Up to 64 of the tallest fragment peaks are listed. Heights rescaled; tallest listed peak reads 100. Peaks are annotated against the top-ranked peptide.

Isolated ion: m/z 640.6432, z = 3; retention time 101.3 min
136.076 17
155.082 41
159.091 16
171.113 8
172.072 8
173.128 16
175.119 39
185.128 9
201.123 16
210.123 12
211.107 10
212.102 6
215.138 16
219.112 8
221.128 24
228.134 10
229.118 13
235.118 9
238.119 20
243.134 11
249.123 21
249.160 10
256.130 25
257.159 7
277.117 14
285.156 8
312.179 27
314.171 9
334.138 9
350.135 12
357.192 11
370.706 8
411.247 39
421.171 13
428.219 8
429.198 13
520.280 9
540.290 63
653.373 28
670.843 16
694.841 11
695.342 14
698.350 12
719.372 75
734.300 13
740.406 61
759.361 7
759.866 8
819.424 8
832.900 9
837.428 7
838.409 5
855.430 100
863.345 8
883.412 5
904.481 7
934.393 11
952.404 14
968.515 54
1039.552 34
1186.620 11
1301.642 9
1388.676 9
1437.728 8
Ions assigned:
y1 +R	175.119
y2 +H	312.179
y3 +V	411.247
y4 +E	540.290
y5 +L	653.373
y6 +S	740.406
y6^2+	370.706
y7 +D	855.430
y7^2+	428.219
y8 +L	968.515
y9 +A	1039.552
y9^2+	520.280
y10 +F	1186.620
y11 +D	1301.642
y12 +S	1388.676
y12^2+	694.841
y13^2+ +E	759.361
y14^2+ +F	832.900
y15^2+ +T	883.412
b2 +GP	155.082
b3 +T	256.130
b7	734.300
b9 +FA	952.404
y7-18	837.428
y7-17	838.409
b3-18	238.119
b9-18	934.393
a3	228.134
SL-28 internal	173.128
AL internal	185.128
SL internal	201.123
LE-28 internal	215.138
FA internal	219.112
TF-28 internal	221.128
LD internal	229.118
LE internal	243.134
TF internal	249.123
FE internal	277.117
DFA internal	334.138
SDF internal	350.135
SDFA internal	421.171
y12^2+ isotope	695.342
y13^2+ isotope	759.866
Match: GPTFESDFALDSLEVHR
Assignment confidence: 0.99
Runners-up: none found
Calculated mass: 1918.9061 Da | Precursor error: +0.9 ppm | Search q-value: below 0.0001 | Protein match: MAM domain-containing protein (NEMVEDRAFT_v1g199073, A7RM00) | Residues: 635-651 | Stretches of unproven order: G1-P2

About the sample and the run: The sample under study is from Nematostella vectensis. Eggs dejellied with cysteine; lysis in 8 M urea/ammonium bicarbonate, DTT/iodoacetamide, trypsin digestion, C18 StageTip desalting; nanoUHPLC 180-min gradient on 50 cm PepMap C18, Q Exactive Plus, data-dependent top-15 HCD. Protease: trypsin. Ions fragmented via HCD.